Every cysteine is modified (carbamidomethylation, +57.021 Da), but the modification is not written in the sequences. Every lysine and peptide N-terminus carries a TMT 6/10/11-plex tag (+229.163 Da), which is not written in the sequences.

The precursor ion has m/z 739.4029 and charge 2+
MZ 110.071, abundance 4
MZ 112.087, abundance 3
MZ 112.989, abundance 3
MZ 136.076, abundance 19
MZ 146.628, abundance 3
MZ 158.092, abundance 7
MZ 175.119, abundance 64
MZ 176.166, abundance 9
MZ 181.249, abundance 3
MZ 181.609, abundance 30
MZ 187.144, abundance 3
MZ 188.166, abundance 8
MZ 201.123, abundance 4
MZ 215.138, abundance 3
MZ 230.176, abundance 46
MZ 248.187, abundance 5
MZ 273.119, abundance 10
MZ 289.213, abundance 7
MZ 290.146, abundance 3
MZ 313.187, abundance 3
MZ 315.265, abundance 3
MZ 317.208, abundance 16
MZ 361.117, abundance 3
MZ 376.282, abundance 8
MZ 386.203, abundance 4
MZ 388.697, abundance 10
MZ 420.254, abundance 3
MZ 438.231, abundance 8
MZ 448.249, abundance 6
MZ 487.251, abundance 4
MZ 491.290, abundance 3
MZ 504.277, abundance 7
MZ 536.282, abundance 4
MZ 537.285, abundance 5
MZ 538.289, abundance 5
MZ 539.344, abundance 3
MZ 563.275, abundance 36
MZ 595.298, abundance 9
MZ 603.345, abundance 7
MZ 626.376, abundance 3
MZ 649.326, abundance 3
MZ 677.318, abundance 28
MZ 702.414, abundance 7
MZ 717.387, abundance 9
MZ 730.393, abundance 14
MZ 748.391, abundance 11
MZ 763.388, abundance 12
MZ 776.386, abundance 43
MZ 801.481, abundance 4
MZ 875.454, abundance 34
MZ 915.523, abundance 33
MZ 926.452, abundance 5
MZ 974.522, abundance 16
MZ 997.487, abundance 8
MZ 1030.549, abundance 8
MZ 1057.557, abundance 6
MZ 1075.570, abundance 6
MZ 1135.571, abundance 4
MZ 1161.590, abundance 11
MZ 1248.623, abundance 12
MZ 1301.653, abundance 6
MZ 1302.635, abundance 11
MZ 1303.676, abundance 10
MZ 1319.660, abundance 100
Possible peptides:
#1 SMDNVVVTLDR | 99%
Matched intensity: 53%
Backbone bonds with an ion: 10 of 10
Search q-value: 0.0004
Precursor neutral mass: 1476.791 Da
Residues whose order the peaks leave open: none
Annotation:
ion	m/z
imm. R-NH3	112.087
y1-NH3	158.092
y1	175.119
internal TL-CO	187.144
internal VT	201.123
internal TL	215.138
y2-NH3	273.119
a1	289.213
y2	290.146
internal NVV	313.187
b1	317.208
internal MDN	361.117
y3-NH3	386.203
a2	420.254
b2	448.249
y4-NH3	487.251
y4	504.277
b3	563.275
y5	603.345
b4	677.318
y6	702.414
precursor-H2O++	730.393
b5	776.386
y7	801.481
b6	875.454
y8	915.523
b7	974.522
y9	1030.549
b8-H2O	1057.557
b8	1075.570
y10	1161.590
b10	1303.676

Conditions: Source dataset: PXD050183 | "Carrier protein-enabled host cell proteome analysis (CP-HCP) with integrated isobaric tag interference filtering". The sample comes from Escherichia coli. The sample: strain: DH5-alpha; material: cell lysate digest; medium: LB broth. Digestion was done with trypsin. Setup: Orbitrap Fusion, HCD.